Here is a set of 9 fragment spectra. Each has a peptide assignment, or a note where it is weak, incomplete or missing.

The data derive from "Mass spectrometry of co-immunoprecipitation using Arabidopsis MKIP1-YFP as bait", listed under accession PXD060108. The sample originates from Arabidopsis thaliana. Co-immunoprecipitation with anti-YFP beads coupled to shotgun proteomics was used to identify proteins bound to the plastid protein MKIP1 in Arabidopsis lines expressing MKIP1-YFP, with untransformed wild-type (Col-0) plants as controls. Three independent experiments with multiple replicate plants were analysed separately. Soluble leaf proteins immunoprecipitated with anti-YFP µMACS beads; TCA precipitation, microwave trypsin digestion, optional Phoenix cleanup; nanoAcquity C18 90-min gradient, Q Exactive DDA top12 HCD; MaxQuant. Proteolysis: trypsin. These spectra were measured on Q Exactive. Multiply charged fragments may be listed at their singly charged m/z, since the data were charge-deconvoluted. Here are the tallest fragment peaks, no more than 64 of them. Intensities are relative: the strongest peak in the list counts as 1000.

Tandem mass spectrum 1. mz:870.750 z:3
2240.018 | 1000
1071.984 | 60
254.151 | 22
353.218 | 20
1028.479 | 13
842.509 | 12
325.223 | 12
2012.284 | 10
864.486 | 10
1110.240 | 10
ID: LASVPSGGGGGVAVASATSGGGGGGGASAAESK and a sodium ion in place of a proton (+21.982 Da), position not fixed by the fragments
Probability: 0.40
Annotated peaks:
1028.479: y27++
1071.984: y28++ +S
2240.018: y29 +P
254.151: b3-H2O
353.218: b4-H2O

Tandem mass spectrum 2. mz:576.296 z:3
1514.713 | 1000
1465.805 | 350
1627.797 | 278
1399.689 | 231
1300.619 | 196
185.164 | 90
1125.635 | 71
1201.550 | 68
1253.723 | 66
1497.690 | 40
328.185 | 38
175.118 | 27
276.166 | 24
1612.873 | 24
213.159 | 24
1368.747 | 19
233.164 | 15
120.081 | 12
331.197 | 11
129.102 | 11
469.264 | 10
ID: VLDVVYNASNNELVR and a sodium ion in place of a proton (+21.982 Da), position not fixed by the fragments
Probability: 0.40
Annotated peaks:
175.118: y1 +R
1201.550: y10
1300.619: y11 +V
1399.689: y12 +V
1514.713: y13 +D
1627.797: y14 +L
213.159: b2 +VL
328.185: b3 +D
1497.690: y13-NH3
185.164: a2

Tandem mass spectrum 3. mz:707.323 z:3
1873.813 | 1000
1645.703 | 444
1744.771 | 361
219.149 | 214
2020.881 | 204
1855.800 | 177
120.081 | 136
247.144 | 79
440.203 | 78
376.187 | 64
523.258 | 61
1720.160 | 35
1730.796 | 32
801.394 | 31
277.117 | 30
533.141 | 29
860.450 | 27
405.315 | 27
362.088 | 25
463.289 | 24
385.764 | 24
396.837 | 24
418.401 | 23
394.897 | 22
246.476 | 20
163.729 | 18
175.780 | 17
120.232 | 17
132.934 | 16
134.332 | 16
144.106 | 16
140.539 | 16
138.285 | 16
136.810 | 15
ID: VFEVSLADLQNDEDNAYR with a sodium ion in place of a proton (+21.982 Da); the site is not settled
Probability: 0.40
Annotated peaks:
523.258: y4
1645.703: y14
1744.771: y15 +V
1873.813: y16 +E
2020.881: y17 +F
247.144: b2 +VF
376.187: b3 +E
1855.800: y16-H2O
219.149: a2
277.117: int. FE
120.081: Imm-F

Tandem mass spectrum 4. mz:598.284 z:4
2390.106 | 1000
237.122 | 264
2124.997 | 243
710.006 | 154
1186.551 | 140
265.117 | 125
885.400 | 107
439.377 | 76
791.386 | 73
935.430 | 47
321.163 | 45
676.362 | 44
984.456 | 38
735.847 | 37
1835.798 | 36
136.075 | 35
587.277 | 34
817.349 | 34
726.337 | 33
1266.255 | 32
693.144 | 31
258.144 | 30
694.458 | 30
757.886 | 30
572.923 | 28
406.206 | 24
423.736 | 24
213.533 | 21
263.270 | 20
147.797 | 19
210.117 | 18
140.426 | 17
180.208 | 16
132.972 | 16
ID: TYASVVAAAAAAAADKEDGGAVSSAK plus a calcium ion in place of two protons (+37.947 Da), site not determined
Probability: 0.40
Annotated peaks:
676.362: y8
791.386: y9 +D
885.400: y20++
265.117: b2 +TY
735.847: b16++
237.122: a2
2390.106: p
258.144: int. ASV
136.075: Imm-Y

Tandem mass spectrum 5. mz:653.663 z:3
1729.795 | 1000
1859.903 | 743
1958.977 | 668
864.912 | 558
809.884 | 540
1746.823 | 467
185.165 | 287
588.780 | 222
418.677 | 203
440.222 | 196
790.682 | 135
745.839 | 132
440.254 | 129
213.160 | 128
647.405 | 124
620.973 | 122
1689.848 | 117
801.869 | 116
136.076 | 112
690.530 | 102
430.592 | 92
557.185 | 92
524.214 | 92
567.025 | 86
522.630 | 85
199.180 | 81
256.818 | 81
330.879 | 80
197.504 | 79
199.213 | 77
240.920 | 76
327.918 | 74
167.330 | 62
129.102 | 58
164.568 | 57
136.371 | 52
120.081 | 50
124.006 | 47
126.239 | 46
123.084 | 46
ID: unknown

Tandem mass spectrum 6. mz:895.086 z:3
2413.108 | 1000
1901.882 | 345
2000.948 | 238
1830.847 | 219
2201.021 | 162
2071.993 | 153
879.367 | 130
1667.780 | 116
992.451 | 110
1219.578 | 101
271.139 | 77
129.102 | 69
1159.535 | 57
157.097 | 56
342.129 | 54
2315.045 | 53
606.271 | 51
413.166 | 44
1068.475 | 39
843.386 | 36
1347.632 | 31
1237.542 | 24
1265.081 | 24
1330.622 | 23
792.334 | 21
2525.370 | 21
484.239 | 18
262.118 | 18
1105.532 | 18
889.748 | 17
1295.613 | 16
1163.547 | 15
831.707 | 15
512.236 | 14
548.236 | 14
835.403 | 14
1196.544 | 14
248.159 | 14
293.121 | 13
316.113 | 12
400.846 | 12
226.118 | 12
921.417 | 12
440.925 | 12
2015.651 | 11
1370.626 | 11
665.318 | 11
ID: unknown

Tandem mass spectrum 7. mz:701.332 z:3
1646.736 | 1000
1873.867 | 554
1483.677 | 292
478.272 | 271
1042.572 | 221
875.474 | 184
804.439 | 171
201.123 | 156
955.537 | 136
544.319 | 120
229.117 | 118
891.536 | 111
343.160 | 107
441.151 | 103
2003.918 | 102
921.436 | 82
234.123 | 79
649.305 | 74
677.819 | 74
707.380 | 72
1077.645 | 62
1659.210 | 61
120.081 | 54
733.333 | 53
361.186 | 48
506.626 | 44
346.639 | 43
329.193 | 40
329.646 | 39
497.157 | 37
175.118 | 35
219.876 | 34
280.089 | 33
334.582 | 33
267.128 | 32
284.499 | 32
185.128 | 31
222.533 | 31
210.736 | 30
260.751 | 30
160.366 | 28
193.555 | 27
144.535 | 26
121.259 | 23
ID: VENLYEGPLDDQYANAIR plus a sodium ion in place of a proton (+21.982 Da), site not determined
Probability: 0.90
Annotated peaks:
175.118: y1 +R
544.319: y5
707.380: y6 +Y
649.305: y11++
677.819: y12++ +G
1483.677: y13 +E
1646.736: y14 +Y
1873.867: y16 +NL
229.117: b2 +VE
343.160: b3 +N
733.333: y13-H2O++
201.123: a2
185.128: int. AI

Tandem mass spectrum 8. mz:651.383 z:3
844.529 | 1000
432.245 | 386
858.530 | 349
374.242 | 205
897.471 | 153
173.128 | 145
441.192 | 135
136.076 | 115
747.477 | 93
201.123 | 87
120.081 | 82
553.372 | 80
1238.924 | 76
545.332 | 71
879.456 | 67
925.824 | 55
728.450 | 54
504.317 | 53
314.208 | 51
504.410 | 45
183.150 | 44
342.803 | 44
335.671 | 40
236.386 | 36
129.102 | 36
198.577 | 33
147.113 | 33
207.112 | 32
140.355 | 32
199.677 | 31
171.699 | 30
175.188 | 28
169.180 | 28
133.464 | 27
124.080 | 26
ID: NEKPVEVTPLPPPPPLVK selected as M+1
Probability: 0.90
Annotated peaks:
147.113: y1 +K
553.372: y5
747.477: y7 +PP
374.242: y7++
844.529: y8 +P
897.471: b8
129.102: y1-H2O
879.456: b8-H2O
173.128: int. VT-CO
201.123: int. VT
504.317: int. PPPLV

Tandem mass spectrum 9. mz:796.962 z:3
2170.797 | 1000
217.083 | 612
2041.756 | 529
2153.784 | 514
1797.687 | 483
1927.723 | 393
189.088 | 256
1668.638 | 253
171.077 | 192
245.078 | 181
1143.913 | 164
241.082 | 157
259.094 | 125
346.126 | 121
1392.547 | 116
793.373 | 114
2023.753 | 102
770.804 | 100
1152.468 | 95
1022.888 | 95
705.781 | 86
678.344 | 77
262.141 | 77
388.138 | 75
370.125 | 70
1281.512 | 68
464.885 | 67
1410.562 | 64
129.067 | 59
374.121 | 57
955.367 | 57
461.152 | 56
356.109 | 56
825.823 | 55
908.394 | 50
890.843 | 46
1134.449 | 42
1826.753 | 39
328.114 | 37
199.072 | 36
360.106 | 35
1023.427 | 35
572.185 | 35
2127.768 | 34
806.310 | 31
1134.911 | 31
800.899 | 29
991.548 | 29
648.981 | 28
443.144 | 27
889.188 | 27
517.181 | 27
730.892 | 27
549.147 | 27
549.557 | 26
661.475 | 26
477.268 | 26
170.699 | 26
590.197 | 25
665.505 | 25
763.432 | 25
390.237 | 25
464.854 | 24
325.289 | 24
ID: TDEDEEEEEEEDDDSNSKKD selected as M+2
Probability: 0.99
Annotated peaks:
262.141: y2 +KD
390.237: y3 +K
477.268: y4 +S
678.344: y6 +SN
793.373: y7 +D
908.394: y8 +D
1023.427: y9 +D
1152.468: y10 +E
1281.512: y11 +E
1410.562: y12 +E
705.781: y12++
1668.638: y14 +EE
1797.687: y15 +E
2041.756: y17 +DE
2170.797: y18 +E
217.083: b2 +TD
346.126: b3 +E
461.152: b4 +D
590.197: b5 +E
1134.449: y10-H2O
1392.547: y12-H2O
825.823: y14-H2O++
2023.753: y17-H2O
2153.784: y18-NH3
1134.911: y19-NH3++
199.072: b2-H2O
328.114: b3-H2O
443.144: b4-H2O
572.185: b5-H2O
189.088: a2
241.082: int. EE-H2O
245.078: int. DE
259.094: int. EE
356.109: int. EDE-H2O
360.106: int. DED
370.125: int. EEE-H2O
374.121: int. EDE
388.138: int. EEE
517.181: int. EEEE